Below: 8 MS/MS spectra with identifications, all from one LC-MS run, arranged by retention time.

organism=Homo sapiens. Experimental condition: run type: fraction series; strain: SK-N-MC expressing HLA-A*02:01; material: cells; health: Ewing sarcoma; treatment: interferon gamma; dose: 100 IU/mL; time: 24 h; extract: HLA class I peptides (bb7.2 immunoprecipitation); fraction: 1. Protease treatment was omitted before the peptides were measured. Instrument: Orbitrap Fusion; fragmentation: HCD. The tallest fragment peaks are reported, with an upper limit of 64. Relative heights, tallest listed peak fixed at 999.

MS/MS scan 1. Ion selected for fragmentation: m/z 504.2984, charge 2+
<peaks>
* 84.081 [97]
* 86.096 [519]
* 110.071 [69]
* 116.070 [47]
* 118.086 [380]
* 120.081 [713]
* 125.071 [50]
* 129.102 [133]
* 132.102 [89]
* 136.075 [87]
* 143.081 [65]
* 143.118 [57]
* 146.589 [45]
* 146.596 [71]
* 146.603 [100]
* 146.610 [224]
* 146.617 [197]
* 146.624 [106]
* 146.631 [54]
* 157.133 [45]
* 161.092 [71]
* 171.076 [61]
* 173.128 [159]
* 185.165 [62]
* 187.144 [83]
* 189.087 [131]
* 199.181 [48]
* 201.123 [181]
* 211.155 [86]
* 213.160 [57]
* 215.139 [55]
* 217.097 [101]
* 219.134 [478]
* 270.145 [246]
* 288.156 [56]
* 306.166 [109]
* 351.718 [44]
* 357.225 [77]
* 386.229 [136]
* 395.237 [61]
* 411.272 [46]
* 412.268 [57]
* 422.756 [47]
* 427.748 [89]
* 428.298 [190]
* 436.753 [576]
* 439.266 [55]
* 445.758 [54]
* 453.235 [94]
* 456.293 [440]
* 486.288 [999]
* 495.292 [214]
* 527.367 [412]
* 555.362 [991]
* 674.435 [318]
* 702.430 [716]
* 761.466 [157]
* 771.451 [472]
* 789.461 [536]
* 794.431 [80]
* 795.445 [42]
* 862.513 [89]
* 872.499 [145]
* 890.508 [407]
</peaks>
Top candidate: RVTVVFSTV (near certain, 99%)
Theoretical neutral mass: 1006.5811 Da
Protein: Actin-related protein 2/3 complex subunit 2 (ARPC2, O15144)
Taxon: Homo sapiens
Order not fixed by the main ion series: R1-T3
Assigned peaks: 555.362 = b5, 702.430 = b6, 120.081 = F immonium, 436.753 = b8-H2O^2+, 789.461 = b7, 219.134 = y2, 771.451 = b7-H2O, 456.293 = b4, 527.367 = a5, 890.508 = b8, 118.086 = y1, 674.435 = a6, 495.292 = parent-H2O^2+, 428.298 = a4, 201.123 = y2-H2O, 761.466 = a7, 872.499 = b8-H2O, 386.229 = b7-H2O^2+, 189.087 = int(ST), 306.166 = y3, 453.235 = y4, 862.513 = a8, 357.225 = b3, 161.092 = int(ST-CO), 395.237 = b7^2+, 171.076 = int(ST-H2O), 288.156 = y3-H2O, 439.266 = b4-NH3, 445.758 = b8^2+, 351.718 = b6^2+

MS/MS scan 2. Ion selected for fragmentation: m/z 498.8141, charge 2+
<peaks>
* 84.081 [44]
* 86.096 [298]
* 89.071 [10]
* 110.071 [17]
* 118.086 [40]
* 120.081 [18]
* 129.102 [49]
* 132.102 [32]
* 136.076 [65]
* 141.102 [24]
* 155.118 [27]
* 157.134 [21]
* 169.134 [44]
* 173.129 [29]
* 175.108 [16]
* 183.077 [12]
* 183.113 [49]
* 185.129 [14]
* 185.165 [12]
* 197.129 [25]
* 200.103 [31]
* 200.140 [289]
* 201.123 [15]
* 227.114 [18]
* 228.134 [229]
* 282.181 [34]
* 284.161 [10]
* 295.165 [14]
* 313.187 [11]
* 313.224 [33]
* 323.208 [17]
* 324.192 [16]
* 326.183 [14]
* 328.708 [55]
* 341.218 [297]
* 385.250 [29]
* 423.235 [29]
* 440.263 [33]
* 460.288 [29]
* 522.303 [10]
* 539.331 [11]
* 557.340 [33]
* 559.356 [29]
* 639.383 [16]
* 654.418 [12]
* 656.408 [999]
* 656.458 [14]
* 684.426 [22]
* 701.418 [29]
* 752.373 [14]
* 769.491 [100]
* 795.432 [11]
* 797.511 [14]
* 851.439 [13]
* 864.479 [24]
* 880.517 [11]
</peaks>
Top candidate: NLIPVSRVV (near certain, 99%)
Theoretical neutral mass: 995.6128 Da
Protein: Sp110 nuclear body protein (SP110, Q9HB58)
Taxon: Homo sapiens
Order not fixed by the main ion series: N1-L2, S6-V8
Assigned peaks: 656.408 = y6, 86.096 = L/I immonium, 341.218 = b3, 200.140 = a2, 228.134 = b2, 769.491 = y7, 328.708 = y6^2+, 169.134 = int(PV-CO), 118.086 = y1, 440.263 = int(PVSR), 313.224 = a3, 460.288 = y4, 385.250 = y7^2+, 559.356 = y5, 197.129 = int(PV), 323.208 = b3-H2O, 639.383 = y6-NH3, 324.192 = b3-NH3, 539.331 = int(PVSRV), 284.161 = int(PVS)

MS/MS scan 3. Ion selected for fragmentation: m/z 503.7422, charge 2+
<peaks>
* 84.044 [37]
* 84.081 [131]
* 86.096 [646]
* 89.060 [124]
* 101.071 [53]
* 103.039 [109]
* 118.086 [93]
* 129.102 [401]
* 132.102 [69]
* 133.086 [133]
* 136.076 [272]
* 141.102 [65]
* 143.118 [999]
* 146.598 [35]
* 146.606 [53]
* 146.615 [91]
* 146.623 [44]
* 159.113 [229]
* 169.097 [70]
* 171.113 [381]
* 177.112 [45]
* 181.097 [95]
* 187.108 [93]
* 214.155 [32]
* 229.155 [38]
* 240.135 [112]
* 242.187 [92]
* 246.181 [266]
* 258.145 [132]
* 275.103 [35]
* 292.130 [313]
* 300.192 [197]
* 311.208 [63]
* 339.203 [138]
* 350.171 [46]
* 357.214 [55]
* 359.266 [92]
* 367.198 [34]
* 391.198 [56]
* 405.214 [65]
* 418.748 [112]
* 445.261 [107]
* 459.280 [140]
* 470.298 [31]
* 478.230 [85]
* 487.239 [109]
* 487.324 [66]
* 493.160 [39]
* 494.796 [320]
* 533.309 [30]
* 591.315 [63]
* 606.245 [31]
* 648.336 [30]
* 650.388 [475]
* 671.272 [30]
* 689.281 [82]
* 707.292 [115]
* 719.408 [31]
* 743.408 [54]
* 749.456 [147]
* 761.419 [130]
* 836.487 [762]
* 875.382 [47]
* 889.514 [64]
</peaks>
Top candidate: TM[Oxidation]EDLTPAL (very likely, 90%)
Theoretical neutral mass: 1005.4689 Da
Protein: Transcription initiation factor TFIID subunit 10 (TAF10, Q12962)
Taxon: Homo sapiens
Order not fixed by the main ion series: T1-D4, P7-A8
Assigned peaks: 86.096 = L/I immonium, 300.192 = y3, 707.292 = b6, 689.281 = b6-H2O, 132.102 = y1, 875.382 = b8, 493.160 = b4, 84.044 = E-H2O immonium, 606.245 = b5
Probable co-eluting peptide: GLSVYQIKV [z=2] - 118.086 = y1, 171.113 = b2, 246.181 = y2, 258.145 = b3, 357.214 = b4, 359.266 = y3, 487.324 = y4, 648.336 = b6, 650.388 = y5, 749.456 = y6, 761.419 = b7, 836.487 = y7, 889.514 = b8

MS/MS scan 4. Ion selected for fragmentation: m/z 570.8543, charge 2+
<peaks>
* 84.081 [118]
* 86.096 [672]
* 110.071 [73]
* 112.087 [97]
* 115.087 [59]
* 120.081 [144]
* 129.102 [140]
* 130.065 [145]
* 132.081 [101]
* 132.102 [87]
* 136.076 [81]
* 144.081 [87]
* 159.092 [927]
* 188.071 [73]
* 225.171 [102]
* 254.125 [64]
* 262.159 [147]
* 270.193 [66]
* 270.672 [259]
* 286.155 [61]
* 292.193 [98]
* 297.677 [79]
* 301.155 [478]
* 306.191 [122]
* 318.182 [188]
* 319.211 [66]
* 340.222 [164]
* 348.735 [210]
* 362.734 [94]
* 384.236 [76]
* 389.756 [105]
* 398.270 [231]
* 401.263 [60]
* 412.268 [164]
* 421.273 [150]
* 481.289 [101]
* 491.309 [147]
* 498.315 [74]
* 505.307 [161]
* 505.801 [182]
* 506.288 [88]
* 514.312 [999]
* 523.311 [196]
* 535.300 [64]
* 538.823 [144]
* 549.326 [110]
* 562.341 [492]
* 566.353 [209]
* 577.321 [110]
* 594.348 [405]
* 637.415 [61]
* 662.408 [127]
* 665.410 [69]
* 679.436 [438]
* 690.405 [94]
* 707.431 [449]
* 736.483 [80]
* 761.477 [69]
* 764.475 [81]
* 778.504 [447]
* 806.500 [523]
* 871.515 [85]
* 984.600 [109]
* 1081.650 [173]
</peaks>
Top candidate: RLNRAIVWL (near certain, 99%)
Theoretical neutral mass: 1139.6927 Da
Protein: Nck-associated protein 1-like (NCKAP1L, P55160)
Taxon: Homo sapiens
Order not fixed by the main ion series: none
Assigned peaks: 159.092 = W immonium, 86.096 = L/I immonium, 806.500 = b7-NH3, 562.341 = parent-NH3^2+, 707.431 = b6-NH3, 594.348 = b5-NH3, 270.672 = b4^2+, 523.311 = b4-NH3, 318.182 = y2, 412.268 = b7^2+, 505.307 = b8^2+, 262.159 = b4-NH3^2+, 306.191 = b5^2+, 984.600 = y8, 112.087 = R-NH3 immonium, 362.734 = b6^2+, 132.102 = y1, 871.515 = y7, 297.677 = b5-NH3^2+, 384.236 = b3, 270.193 = b2, 286.155 = int(VW)

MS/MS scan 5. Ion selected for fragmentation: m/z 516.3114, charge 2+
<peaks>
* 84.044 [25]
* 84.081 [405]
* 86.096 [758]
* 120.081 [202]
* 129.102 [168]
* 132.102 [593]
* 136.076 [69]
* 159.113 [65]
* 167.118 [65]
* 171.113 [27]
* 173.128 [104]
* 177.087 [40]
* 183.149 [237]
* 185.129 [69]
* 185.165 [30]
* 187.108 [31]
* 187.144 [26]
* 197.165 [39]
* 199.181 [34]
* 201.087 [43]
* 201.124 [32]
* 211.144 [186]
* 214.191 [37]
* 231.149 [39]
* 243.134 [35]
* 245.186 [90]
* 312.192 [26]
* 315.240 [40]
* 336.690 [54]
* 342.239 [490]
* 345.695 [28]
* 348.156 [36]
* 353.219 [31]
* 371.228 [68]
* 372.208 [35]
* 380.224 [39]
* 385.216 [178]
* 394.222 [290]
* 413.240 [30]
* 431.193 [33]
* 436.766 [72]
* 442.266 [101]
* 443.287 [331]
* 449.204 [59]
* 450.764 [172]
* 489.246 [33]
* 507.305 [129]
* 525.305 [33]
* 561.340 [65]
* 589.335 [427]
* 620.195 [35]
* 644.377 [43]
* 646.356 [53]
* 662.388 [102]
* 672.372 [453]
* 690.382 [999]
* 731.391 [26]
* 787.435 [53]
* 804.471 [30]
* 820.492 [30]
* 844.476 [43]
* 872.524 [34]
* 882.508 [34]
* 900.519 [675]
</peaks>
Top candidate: KIEAFTPLL (near certain, 99%)
Theoretical neutral mass: 1030.6063 Da
Protein: DNA polymerase alpha subunit B (POLA2, Q14181)
Taxon: Homo sapiens
Order not fixed by the main ion series: K1-E3
Assigned peaks: 690.382 = b6, 86.096 = L/I immonium, 900.519 = b8, 132.102 = y1, 342.239 = y3, 672.372 = b6-H2O, 589.335 = b5, 84.081 = K-NH3 immonium, 443.287 = y4, 394.222 = b7^2+, 183.149 = int(PL-CO), 120.081 = F immonium, 211.144 = int(PL), 385.216 = b7-H2O^2+, 450.764 = b8^2+, 507.305 = parent-H2O^2+, 662.388 = a6, 442.266 = b4, 245.186 = y2, 371.228 = b3, 561.340 = a5, 449.204 = int(EAFT), 336.690 = b6-H2O^2+, 787.435 = b7, 201.087 = int(EA), 214.191 = a2, 348.156 = int(EAF), 243.134 = int(IE), 872.524 = a8, 882.508 = b8-H2O, 353.219 = b3-H2O, 345.695 = b6^2+, 312.192 = int(TPL), 84.044 = E-H2O immonium

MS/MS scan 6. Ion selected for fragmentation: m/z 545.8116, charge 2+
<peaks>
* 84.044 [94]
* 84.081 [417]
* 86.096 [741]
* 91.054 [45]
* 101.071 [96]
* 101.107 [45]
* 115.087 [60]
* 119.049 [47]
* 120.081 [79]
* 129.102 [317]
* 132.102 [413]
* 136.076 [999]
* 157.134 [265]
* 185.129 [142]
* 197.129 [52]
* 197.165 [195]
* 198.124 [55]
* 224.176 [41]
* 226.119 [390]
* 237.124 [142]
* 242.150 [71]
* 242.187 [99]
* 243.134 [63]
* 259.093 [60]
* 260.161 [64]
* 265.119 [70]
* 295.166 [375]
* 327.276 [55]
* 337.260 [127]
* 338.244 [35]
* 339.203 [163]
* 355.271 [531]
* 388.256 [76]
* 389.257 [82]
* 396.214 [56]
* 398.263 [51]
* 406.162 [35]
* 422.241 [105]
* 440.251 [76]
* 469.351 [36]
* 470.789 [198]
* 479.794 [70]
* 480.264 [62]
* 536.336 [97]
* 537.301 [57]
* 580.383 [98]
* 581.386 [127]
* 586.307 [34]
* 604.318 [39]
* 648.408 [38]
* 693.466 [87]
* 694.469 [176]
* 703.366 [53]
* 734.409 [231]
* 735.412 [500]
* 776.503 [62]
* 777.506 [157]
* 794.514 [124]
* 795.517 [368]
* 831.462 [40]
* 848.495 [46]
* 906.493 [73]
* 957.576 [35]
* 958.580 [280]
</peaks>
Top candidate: ALEEFLKQI (near certain, 99%)
Theoretical neutral mass: 1089.6070 Da
Protein: Cytoplasmic dynein 1 heavy chain 1 (DYNC1H1, Q14204)
Taxon: Homo sapiens
Order not fixed by the main ion series: A1-L2, F5-L6
Assigned peaks: 86.096 = L/I immonium, 84.081 = K-NH3 immonium, 132.102 = y1, 157.134 = a2, 185.129 = b2, 101.071 = Q immonium, 84.044 = E-H2O immonium, 389.257 = int(FLK), 120.081 = F immonium, 388.256 = y3, 906.493 = y7, 242.150 = y2-H2O, 260.161 = y2, 243.134 = y2-NH3, 480.264 = b8^2+, 537.301 = parent-NH3^2+, 703.366 = b6, 101.107 = K immonium, 831.462 = b7, 648.408 = y5, 406.162 = int(EEF)

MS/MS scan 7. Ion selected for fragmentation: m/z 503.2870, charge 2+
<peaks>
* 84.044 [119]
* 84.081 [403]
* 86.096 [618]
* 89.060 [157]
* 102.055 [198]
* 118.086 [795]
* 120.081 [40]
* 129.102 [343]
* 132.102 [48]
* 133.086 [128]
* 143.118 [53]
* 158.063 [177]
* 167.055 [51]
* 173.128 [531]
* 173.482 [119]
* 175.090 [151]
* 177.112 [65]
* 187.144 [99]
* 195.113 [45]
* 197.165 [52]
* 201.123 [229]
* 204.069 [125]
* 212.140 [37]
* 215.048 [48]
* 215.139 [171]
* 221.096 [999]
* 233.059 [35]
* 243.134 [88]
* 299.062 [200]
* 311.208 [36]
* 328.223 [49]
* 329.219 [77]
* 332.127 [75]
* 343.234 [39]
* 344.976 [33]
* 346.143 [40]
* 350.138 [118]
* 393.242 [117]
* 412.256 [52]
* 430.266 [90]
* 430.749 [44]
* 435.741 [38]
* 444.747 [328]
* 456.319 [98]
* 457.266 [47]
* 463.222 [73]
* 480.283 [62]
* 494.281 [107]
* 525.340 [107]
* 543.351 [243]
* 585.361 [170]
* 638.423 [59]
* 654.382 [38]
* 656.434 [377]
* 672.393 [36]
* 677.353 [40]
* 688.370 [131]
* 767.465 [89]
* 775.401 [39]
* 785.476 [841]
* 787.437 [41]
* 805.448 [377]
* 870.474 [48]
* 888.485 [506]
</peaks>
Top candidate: SLKTLLECV (near certain, 99%)
Theoretical neutral mass: 1004.5576 Da
Protein: Vacuolar protein sorting-associated protein 51 homolog (VPS51, Q9UID3)
Taxon: Homo sapiens
Order not fixed by the main ion series: S1-L2
Assigned peaks: 221.096 = y2, 785.476 = b7, 118.086 = y1, 86.096 = L/I immonium, 173.128 = a2, 888.485 = b8, 84.081 = K-NH3 immonium, 805.448 = y7, 656.434 = b6, 444.747 = b8^2+, 543.351 = b5, 201.123 = b2, 102.055 = E immonium, 215.139 = int(TL), 84.044 = E-H2O immonium, 350.138 = y3, 393.242 = b7^2+, 494.281 = parent-H2O^2+, 525.340 = b5-H2O, 187.144 = int(TL-CO), 456.319 = int(LKTL), 430.266 = b4, 767.465 = b7-H2O, 243.134 = int(LE), 329.219 = b3, 332.127 = y3-H2O, 463.222 = y4, 638.423 = b6-H2O, 412.256 = b4-H2O, 328.223 = int(TLL), 215.048 = int(EC-H2O), 870.474 = b8-H2O, 457.266 = int(TLLE), 787.437 = y7-H2O, 346.143 = int(LEC), 677.353 = y6, 343.234 = int(LKT), 435.741 = b8-H2O^2+, 311.208 = b3-H2O, 233.059 = int(EC)

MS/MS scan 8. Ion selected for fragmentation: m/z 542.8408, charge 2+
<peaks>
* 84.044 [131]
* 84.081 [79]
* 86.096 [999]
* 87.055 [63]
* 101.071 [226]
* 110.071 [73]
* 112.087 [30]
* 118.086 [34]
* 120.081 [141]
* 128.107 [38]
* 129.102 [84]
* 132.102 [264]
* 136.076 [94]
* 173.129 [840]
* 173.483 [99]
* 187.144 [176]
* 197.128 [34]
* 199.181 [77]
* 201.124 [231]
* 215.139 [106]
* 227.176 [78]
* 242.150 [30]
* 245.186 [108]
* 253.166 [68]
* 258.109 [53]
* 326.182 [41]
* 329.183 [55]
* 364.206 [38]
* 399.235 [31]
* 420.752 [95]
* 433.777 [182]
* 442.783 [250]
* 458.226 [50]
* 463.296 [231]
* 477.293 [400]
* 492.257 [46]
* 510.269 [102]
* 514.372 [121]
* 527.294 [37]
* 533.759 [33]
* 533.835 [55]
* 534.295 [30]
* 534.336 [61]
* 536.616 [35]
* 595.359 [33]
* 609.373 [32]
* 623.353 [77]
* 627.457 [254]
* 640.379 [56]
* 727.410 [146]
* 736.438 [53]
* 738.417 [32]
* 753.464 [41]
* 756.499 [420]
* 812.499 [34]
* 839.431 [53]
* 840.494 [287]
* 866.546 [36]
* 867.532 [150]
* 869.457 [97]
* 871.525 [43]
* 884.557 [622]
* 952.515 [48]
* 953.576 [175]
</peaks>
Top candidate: SLQELRLLL (near certain, 99%)
Theoretical neutral mass: 1083.6652 Da
Protein: Transcription cofactor HES-6 (HES6, Q96HZ4)
Taxon: Homo sapiens
Order not fixed by the main ion series: S1-L2
Assigned peaks: 86.096 = L/I immonium, 173.129 = a2, 884.557 = y7, 756.499 = y6, 477.293 = b8^2+, 840.494 = b7, 132.102 = y1, 627.457 = y5, 442.783 = y7^2+, 201.124 = b2, 101.071 = Q immonium, 433.777 = y7-H2O^2+, 953.576 = b8, 867.532 = y7-NH3, 727.410 = b6, 84.044 = E-H2O immonium, 514.372 = y4, 245.186 = y2, 420.752 = b7^2+, 227.176 = y2-H2O, 534.336 = parent-H2O^2+ M+1, 533.835 = parent-H2O^2+, 329.183 = b3, 258.109 = int(QE), 458.226 = b4, 364.206 = b6^2+, 527.294 = int(QELR), 866.546 = y7-H2O, 812.499 = a7, 399.235 = int(ELR), 112.087 = R-NH3 immonium, 242.150 = int(LQ)